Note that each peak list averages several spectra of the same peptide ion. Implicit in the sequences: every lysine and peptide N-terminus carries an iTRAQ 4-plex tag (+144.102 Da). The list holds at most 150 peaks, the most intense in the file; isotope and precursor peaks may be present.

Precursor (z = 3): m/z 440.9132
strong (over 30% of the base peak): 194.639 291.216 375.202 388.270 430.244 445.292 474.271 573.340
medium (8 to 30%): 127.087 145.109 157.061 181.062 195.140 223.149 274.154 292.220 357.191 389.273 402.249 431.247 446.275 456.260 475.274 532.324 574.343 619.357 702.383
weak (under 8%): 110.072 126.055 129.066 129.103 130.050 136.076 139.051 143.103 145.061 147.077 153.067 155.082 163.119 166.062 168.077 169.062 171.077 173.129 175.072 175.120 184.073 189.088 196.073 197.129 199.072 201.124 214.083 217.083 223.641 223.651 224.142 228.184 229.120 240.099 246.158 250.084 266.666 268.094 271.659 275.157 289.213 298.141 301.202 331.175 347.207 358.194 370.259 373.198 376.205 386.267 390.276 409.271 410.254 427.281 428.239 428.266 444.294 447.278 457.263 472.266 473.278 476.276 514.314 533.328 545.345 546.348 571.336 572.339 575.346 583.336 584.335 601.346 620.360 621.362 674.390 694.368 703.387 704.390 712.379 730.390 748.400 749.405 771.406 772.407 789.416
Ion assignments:
291.216  y1
388.270  y2
194.639  y2++
445.292  y3
223.149  y3++
532.324  y4
266.666  y4++
619.357  y5
748.400  y6
274.154  b1
375.202  b2
474.271  b3
573.340  b4
702.383  b5
789.416  b6
370.259  y2-H2O
427.281  y3-H2O
428.266  y3-NH3
514.314  y4-H2O
601.346  y5-H2O
730.390  y6-H2O
357.191  b2-H2O
456.260  b3-H2O
771.406  b6-H2O
246.158  a1
347.207  a2
446.275  a3
545.345  a4
674.390  a5
127.087  internal-GP-CO
145.061  internal-SG
147.077  internal-SS-CO
155.082  internal-GP
157.061  internal-SS-H2O
173.129  internal-TV-CO
175.072  internal-SS
189.088  internal-ES-CO
199.072  internal-ES-H2O
201.124  internal-TV
217.083  internal-ES
229.120  internal-VE
145.109  intact tag
195.140  y2++ 13C
223.651  y3++ 13C
275.157  b1 13C
292.220  y1 13C
358.194  b2-H2O 13C
376.205  b2 13C
389.273  y2 13C
390.276  y2 13C2
447.278  a3 13C
457.263  b3-H2O 13C
475.274  b3 13C
476.276  b3 13C2
533.328  y4 13C
546.348  a4 13C
574.343  b4 13C
575.346  b4 13C2
620.360  y5 13C
621.362  y5 13C2
703.387  b5 13C
704.390  b5 13C2
749.405  y6 13C
772.407  b6-H2O 13C
Best match: ETVVESSGPK
Confidence in the match: 0.99
Elemental formula: C51[13C]6H97N13[15N]2O20
Order taken from the database: none

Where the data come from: This sample is of Plasmodium falciparum origin. Fragmentation type: HCD.